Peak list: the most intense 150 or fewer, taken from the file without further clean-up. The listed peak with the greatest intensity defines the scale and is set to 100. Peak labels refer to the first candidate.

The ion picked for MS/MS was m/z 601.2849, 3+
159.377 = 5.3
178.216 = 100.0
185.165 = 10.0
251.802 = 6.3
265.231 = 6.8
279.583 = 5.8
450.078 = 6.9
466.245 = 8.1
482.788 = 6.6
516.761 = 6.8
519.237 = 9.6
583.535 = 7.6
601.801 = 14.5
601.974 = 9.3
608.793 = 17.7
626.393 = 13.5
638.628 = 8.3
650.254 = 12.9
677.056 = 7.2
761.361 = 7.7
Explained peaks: 608.793 -> y9 2+, 650.254 -> y5, 185.165 -> a2
Proposed peptide: IVEDEPNK(+114.04)IC(+57.02)EADR
Estimated confidence: 60%
Neutral mass: 1800.833 Da

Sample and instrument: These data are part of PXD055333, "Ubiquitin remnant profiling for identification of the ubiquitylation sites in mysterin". Taxon: Homo sapiens. The peptides result from digestion with trypsin. For these measurements the instrument was Orbitrap Fusion Lumos and fragmentation was done by HCD.